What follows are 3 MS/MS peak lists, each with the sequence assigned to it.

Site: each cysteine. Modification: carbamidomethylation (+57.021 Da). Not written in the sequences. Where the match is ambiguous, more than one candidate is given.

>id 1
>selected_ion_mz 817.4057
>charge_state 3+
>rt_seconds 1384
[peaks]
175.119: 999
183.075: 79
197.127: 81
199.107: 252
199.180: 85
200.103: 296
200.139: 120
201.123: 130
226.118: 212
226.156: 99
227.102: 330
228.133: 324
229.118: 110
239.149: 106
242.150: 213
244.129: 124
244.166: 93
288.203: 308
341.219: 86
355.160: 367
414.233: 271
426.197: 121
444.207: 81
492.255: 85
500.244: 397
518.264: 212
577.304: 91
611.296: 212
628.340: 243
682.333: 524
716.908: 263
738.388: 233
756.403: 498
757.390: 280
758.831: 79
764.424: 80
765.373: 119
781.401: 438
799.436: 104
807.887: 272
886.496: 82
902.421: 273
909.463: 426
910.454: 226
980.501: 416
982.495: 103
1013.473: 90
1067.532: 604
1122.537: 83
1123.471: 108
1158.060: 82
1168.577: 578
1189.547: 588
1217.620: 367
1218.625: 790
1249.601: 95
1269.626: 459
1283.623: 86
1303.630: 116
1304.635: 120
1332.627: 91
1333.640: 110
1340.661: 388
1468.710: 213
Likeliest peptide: VREDKQPEQATTSAQVACLYR
ID confidence: almost certain
Mods: only the fixed ones
Chemical formula: C102H168N32O36S
Source protein: DNA ligase 1 (LIG1, P18858)
Peak assignments:
y(1) 175.119
int. PE-CO 199.107
int. QA 200.103
int. QV-CO 200.139
int. QP 226.118
int. PE 227.102
int. QV 228.133
b(2)-NH3 239.149
int. DK 244.129
int. QPE 355.160
int. PEQA 426.197
b(4) 500.244
y(4) 611.296
b(5) 628.340
y(5) 682.333
b(6)-H2O 738.388
b(6) 756.403
y(6) 781.401
y(7) 909.463
y(8) 980.501
b(8) 982.495
y(9) 1067.532
y(10) 1168.577
y(11) 1269.626
y(12) 1340.661
y(13) 1468.710

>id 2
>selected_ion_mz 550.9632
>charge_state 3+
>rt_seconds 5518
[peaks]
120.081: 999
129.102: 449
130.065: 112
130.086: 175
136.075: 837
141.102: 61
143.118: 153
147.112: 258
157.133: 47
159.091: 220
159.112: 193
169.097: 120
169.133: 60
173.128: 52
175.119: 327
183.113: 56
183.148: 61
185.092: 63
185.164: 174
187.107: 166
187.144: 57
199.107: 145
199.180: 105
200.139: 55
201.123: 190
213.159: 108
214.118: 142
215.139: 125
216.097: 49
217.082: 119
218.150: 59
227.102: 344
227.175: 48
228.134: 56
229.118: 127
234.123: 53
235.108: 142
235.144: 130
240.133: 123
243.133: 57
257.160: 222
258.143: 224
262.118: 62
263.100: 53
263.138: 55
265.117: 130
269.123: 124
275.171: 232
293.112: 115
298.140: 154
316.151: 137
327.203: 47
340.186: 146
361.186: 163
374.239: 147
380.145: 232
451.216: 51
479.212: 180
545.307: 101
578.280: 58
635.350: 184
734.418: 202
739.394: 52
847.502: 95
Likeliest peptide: VSEYVPEIVNFVQK
ID confidence: almost certain
Mods: none
Chemical formula: C77H119N17O23
Source protein: Cysteine--tRNA ligase, cytoplasmic (CARS1, P49589)
Peak assignments:
imm. F 120.081
y(1)-H2O 129.102
y(1)-NH3 130.086
imm. Y 136.075
y(1) 147.112
a(2) 159.112
b(2)-H2O 169.097
int. IV-CO 185.164
b(2) 187.107
int. PE-CO 199.107
int. VQ-CO 200.139
int. IV 213.159
int. VN 214.118
int. EI-CO 215.139
int. SE 217.082
int. PE 227.102
int. VQ 228.134
int. NF-CO 234.123
int. YV-CO 235.144
int. EI 243.133
y(2)-H2O 257.160
y(2)-NH3 258.143
int. NF 262.118
int. YV 263.138
int. EY-CO 265.117
y(2) 275.171
int. EY 293.112
b(3)-H2O 298.140
b(3) 316.151
int. IVN 327.203
int. PEI 340.186
int. VNF 361.186
y(3) 374.239
int. SEY 380.145
a(4) 451.216
b(4) 479.212
b(5) 578.280
y(5) 635.350
y(6) 734.418
y(7) 847.502

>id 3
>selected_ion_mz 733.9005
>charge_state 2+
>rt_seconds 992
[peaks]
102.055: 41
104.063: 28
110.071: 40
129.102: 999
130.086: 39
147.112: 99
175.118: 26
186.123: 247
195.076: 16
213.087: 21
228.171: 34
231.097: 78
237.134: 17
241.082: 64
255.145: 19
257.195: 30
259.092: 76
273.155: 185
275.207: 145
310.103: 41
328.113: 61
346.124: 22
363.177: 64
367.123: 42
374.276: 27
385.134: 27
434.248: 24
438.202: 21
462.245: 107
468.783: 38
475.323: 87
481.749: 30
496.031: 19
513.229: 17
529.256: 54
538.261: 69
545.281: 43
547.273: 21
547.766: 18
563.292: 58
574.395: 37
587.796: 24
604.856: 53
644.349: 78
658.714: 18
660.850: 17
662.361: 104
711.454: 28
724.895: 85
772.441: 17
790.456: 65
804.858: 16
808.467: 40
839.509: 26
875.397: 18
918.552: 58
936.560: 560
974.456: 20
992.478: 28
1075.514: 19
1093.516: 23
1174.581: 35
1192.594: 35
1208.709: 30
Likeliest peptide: EESGKPGAHVTVKK
ID confidence: almost certain
Mods: none
Chemical formula: C63H107N19O21
Source protein: Heterogeneous nuclear ribonucleoproteins A2/B1 (HNRNPA2B1, P22626)
Peak assignments:
a(1) 102.055
imm. H 110.071
y(1)-H2O 129.102
y(1)-NH3 130.086
y(1) 147.112
int. GK 186.123
int. VK 228.171
a(2) 231.097
int. HV 237.134
b(2)-H2O 241.082
int. SGK-H2O 255.145
y(2)-H2O 257.195
b(2) 259.092
int. SGK 273.155
y(2) 275.207
b(3)-H2O 328.113
b(3) 346.124
int. PGAH 363.177
y(3) 374.276
b(4)-H2O 385.134
b(9)-H2O++ 438.202
int. PGAHV 462.245
y(9)++ 468.783
y(4) 475.323
b(5)-H2O 513.229
b(11)-H2O++ 538.261
int. PGAHVT 563.292
y(5) 574.395
b(12)-H2O++ 587.796
y(12)++ 604.856
b(13)++ 660.850
y(6) 711.454
precursor-H2O++ 724.895
y(8) 839.509
b(9)-H2O 875.397
y(9)-H2O 918.552
y(9) 936.560
b(10) 992.478
b(11)-H2O 1075.514
b(11) 1093.516
b(12)-H2O 1174.581
b(12) 1192.594
y(12) 1208.709

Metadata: Species sampled: Homo sapiens. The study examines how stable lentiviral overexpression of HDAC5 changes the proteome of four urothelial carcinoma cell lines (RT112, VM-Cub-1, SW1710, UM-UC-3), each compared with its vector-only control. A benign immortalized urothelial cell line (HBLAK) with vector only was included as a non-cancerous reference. Cells lysed in urea/thiourea/CHAPS buffer, proteins stacked in acrylamide gel, in-gel trypsin digestion; label-free LC-MS on Ultimate 3000 RSLC with 2 h gradient and Q Exactive Plus, data-dependent top10; MaxQuant LFQ. Experimental condition: strain: UM-UC-3; material: cultured cells; genotype: empty vector control; health: urothelial carcinoma; medium: DMEM GlutaMAX with 10% fetal calf serum. The proteins were cleaved with trypsin. Note that fragmentation was by HCD.